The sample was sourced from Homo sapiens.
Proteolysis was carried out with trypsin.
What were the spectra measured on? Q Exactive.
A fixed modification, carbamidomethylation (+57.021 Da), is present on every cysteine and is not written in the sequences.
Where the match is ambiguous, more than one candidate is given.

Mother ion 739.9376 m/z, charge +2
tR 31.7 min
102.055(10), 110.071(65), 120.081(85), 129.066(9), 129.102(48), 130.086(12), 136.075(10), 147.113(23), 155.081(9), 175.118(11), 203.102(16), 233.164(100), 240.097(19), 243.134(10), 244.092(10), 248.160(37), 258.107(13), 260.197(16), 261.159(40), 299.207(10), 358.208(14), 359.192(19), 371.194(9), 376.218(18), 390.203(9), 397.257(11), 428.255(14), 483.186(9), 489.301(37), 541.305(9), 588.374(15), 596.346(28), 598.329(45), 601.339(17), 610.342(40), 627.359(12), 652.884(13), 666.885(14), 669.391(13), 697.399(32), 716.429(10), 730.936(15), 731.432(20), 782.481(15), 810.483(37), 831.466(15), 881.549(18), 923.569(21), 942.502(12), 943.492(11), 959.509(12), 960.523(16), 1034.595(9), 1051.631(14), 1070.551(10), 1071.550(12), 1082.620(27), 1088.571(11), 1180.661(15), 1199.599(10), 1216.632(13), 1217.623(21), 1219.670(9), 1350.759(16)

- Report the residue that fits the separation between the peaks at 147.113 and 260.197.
  The residue mass of leucine or isoleucine (L/I) is 113.084, which matches the gap of 113.084.

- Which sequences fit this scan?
  KGLEQLLVGGSHLK (prob. 0.99)

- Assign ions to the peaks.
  {"imm. E": 102.055, "imm. H": 110.071, "y1-H2O+": 129.102, "y1-NH3+": 130.086, "y1+": 147.113, "internal EQ-H2O": 240.097, "internal LE": 243.134, "internal EQ": 258.107, "y2+": 260.197, "b3+": 299.207, "internal LEQ": 371.194, "y3+": 397.257, "b4+": 428.255, "b10-H2O++": 489.301, "y5+": 541.305, "y6+": 598.329, "b12-H2O++": 601.339, "b12++": 610.342, "b13++": 666.885, "b6+": 669.391, "y7+": 697.399, "precursor-H2O++": 730.936, "precursor-NH3++": 731.432, "b7+": 782.481, "y8+": 810.483, "b8+": 881.549, "y9+": 923.569, "y10-NH3+": 1034.595, "y10+": 1051.631, "b11+": 1082.620, "y11+": 1180.661, "b12+": 1219.670, "y13+": 1350.759}

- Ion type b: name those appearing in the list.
  b3, b4, b6, b7, b8, b11, b12 and b13.

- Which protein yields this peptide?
  Collagen alpha-1(VI) chain (COL6A1, P12109), residues 135 to 148.

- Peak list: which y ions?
  y1, y2, y3, y5, y6, y7, y8, y9, y10, y11 and y13.